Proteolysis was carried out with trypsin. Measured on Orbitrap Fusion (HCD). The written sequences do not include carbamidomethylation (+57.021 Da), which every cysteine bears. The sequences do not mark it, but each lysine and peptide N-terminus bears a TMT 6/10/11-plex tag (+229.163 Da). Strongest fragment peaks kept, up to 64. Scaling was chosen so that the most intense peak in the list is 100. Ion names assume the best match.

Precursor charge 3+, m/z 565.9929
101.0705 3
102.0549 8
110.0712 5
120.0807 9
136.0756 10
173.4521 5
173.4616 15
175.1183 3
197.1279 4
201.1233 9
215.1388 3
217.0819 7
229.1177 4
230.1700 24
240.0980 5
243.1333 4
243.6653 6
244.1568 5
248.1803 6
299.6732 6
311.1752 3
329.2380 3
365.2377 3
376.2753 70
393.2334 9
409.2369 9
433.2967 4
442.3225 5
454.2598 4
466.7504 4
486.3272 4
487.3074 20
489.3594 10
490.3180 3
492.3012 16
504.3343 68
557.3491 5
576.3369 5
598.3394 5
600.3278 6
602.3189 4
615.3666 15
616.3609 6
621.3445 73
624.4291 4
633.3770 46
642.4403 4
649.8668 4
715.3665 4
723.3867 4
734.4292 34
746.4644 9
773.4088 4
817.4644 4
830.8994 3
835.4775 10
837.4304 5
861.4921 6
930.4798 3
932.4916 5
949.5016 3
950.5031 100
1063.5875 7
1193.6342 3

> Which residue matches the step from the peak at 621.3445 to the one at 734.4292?
It works out to 113.0847, which fits leucine or isoleucine (L/I) (residue mass 113.0841).

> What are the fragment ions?
y1: 376.2753
y2: 504.3343
y3: 633.3770
y4: 746.4644
y5: 861.4921
b1: 393.2334
b2: 492.3012
b3: 621.3445
b4: 734.4292
b5: 835.4775
b6: 950.5031
b7: 1063.5875
y2-H2O: 486.3272
y2-NH3: 487.3074
y2-NH3++: 244.1568
y3-H2O: 615.3666
b5-H2O: 817.4644
b6-H2O: 932.4916
a1: 365.2377
int(LT-H2O): 197.1279
int(VE-CO): 201.1233
int(LT): 215.1388
int(TD): 217.0819
int(VE): 229.1177
int(EL): 243.1333
Q immonium: 101.0705
E immonium: 102.0549
Y immonium: 136.0756
cleaved tag: 230.1700

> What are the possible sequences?
YVELTDLEQK
Estimated probability: 0.99

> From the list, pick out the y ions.
y1, y2, y3, y4 and y5.

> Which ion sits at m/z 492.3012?
m/z 492.3012 is labelled b2, which refers to the first 2 residues (YV), charge 1+.

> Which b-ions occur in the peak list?
b1, b2, b3, b4, b5, b6 and b7.

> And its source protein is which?
Ropporin-1-like protein (ROPN1L, Q96C74), residues 91 to 100.